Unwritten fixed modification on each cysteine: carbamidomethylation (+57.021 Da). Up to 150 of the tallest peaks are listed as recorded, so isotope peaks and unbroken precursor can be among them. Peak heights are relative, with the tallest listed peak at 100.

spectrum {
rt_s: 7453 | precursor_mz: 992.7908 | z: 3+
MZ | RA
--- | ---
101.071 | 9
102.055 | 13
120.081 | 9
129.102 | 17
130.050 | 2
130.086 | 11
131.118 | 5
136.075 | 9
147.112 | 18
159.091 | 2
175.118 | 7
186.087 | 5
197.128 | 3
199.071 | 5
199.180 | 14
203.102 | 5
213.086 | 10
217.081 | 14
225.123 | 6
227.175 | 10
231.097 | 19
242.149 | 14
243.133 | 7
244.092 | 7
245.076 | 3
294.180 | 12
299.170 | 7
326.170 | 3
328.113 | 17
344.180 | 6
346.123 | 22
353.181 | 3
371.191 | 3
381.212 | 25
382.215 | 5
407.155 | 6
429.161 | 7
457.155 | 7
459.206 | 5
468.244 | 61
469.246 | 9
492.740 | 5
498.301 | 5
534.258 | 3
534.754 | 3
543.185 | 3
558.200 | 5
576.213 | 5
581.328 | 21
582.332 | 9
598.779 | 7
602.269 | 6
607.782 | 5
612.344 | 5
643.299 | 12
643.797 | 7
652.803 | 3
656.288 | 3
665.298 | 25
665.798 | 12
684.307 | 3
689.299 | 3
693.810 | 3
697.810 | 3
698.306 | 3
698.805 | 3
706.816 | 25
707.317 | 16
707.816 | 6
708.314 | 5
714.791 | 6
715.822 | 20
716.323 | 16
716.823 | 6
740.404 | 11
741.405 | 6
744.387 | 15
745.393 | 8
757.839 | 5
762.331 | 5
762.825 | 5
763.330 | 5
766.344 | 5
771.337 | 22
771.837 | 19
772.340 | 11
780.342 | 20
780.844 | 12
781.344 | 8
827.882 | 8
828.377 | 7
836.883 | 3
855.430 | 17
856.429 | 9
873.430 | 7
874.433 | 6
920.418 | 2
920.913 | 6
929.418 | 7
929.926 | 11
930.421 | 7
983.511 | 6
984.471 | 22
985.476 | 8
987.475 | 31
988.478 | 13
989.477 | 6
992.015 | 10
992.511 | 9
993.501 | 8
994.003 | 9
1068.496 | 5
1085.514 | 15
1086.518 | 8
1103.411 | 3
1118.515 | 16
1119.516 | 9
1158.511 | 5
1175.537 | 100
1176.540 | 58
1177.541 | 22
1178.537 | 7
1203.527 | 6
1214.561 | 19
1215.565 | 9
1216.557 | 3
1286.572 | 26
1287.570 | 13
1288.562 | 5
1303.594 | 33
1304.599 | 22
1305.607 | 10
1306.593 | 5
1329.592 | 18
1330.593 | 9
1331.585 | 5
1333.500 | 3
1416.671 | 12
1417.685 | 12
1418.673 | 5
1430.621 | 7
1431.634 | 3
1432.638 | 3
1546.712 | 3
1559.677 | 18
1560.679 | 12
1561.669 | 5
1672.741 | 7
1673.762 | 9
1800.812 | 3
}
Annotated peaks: 101.071 (immonium Q), 102.055 (immonium E), 120.081 (immonium F), 129.102 (y1-H2O), 130.086 (y1-NH3), 136.075 (immonium Y), 147.112 (y1), 186.087 (internal QG), 199.071 (internal DT-H2O), 199.180 (a2), 203.102 (internal ET-CO), 213.086 (internal ET-H2O), 217.081 (internal DT), 225.123 (internal EL-H2O), 227.175 (b2), 231.097 (internal ET), 242.149 (internal LQ), 243.133 (internal EL), 244.092 (internal QD), 245.076 (internal DE), 294.180 (y2), 299.170 (internal LQG), 326.170 (internal TEL-H2O), 328.113 (internal DET-H2O), 344.180 (internal TEL), 346.123 (internal DET), 353.181 (internal ELQ-H2O), 371.191 (internal ELQ), 381.212 (y3), 382.215 (y3+i), 407.155 (internal NEY), 459.206 (internal DTEL), 468.244 (y4), 469.246 (y4+i), 492.740 (b8^2), 498.301 (b4), 534.258 (b9-H2O^2), 534.754 (b9-NH3^2), 581.328 (y5), 582.332 (y5+i), 598.779 (b10-H2O^2), 607.782 (b10^2), 612.344 (b5), 643.299 (y11-H2O^2), 643.797 (y11-H2O^2+i), 656.288 (b11-H2O^2), 665.298 (b11^2), 665.798 (b11^2+i), 706.816 (b12-H2O^2), 707.317 (b12-H2O^2+i), 707.816 (b12-H2O^2+2i), 708.314 (b12-H2O^2+3i), 715.822 (b12^2), 716.323 (b12^2+i), 716.823 (b12^2+2i), 740.404 (b6), 741.405 (b6+i), 744.387 (y6), 745.393 (y6+i), 771.337 (b13-H2O^2), 771.837 (b13-H2O^2+i), 772.340 (b13-H2O^2+2i), 780.342 (b13^2), 780.844 (b13^2+i), 781.344 (b13^2+2i), 827.882 (b14-H2O^2), 828.377 (b14-H2O^2+i), 836.883 (b14^2), 855.430 (b7), 856.429 (b7+i), 873.430 (y7), 874.433 (y7+i), 920.418 (b16-H2O^2), 920.913 (b16-NH3^2), 929.418 (b16^2), 929.926 (b16^2+i), 930.421 (b16^2+2i), 984.471 (b8), 985.476 (b8+i), 987.475 (y8), 988.478 (y8+i), 989.477 (y8+2i), 1068.496 (b9-NH3), 1085.514 (b9), 1086.518 (b9+i), 1118.515 (y9), 1119.516 (y9+i), 1158.511 (y10-NH3), 1175.537 (y10), 1176.540 (y10+i), 1177.541 (y10+2i), 1178.537 (y10+3i), 1214.561 (b10), 1215.565 (b10+i), 1286.572 (y11-NH3), 1287.570 (y11-NH3+i), 1288.562 (y11-NH3+2i), 1303.594 (y11), 1304.599 (y11+i), 1305.607 (y11+2i), 1329.592 (b11), 1330.593 (b11+i), 1331.585 (b11+2i), 1416.671 (y12), 1417.685 (y12+i), 1559.677 (b13), 1560.679 (b13+i), 1561.669 (b13+2i), 1800.812 (b15)
Matches:
1. LLDRNQDETEDTELQGMNEYLSSFK as its M+1 isotope	highly likely, 90%
Calculated monoisotopic mass: 2974.3502 Da
Cleavages seen: 22 of 24
Protein's organism: Homo sapiens
Observed mass: 2975.351 Da (M+1 peak)
Order not fixed by the main ion series: D3-R4

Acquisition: This sample is of Homo sapiens origin. Conditions of this sample: method: strong cation exchange fractionation; extract: strong cation exchange peptide fraction; fraction: SCX fraction 5. Enzyme used for proteolysis: trypsin. The data were collected using HCD fragmentation.